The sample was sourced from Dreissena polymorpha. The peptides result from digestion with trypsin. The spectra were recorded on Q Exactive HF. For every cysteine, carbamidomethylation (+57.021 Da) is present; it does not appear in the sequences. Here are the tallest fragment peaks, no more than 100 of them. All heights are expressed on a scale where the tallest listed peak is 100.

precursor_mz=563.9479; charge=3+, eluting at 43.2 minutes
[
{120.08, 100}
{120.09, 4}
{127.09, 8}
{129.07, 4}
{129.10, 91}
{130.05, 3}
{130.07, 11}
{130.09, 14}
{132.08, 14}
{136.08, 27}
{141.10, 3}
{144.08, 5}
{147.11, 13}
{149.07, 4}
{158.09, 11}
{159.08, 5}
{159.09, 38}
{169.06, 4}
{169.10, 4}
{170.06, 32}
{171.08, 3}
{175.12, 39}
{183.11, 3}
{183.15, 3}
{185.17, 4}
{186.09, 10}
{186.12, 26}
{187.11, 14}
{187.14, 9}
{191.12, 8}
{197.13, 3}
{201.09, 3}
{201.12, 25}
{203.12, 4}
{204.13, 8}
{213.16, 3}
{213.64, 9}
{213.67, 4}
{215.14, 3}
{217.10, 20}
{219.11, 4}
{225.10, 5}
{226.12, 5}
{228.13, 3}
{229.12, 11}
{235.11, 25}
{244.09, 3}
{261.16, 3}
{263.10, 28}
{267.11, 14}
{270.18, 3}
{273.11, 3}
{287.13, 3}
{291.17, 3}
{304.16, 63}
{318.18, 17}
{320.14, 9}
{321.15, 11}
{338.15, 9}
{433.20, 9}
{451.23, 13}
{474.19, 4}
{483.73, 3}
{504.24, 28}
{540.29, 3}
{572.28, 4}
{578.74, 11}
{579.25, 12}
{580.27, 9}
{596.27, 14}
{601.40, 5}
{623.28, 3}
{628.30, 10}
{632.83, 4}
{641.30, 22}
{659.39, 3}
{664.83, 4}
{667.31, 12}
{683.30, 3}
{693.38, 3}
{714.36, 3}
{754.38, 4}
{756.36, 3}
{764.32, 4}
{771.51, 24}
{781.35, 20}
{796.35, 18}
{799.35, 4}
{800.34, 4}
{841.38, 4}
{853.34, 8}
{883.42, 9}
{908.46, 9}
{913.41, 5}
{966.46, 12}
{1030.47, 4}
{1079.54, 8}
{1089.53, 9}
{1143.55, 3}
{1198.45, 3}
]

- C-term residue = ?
  Lysine, K.

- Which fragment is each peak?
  [(120.08, "immonium F"), (129.10, "y1-H2O+"), (130.09, "y1-NH3+"), (147.11, "y1+"), (186.12, "y2-H2O+"), (187.11, "y2-NH3+"), (204.13, "y2+"), (235.11, "a2+"), (244.09, "int GEG"), (261.16, "y3+"), (263.10, "b2+"), (318.18, "y4+"), (321.15, "y7++"), (433.20, "y9-H2O++"), (504.24, "y6+"), (572.28, "y11++"), (623.28, "y7-H2O+"), (632.83, "y13-CH4SO++"), (641.30, "y7+"), (664.83, "y13++"), (714.36, "y14++"), (754.38, "y8+"), (883.42, "y9+"), (966.46, "y10-CH4SO+"), (1030.47, "y10+"), (1079.54, "y11-CH4SO+"), (1143.55, "y11+")]

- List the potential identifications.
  {"FDVGKLM[Oxidation]ELHGEGGGK": "firm"}
Probable co-eluting peptide: VEGQWGYIQHAESGK, charge 3, m/z 563.61; its peaks: b2+ 229.12, y3+ 291.17, y6+ 628.30, y7+ 756.36, y10+ 1089.53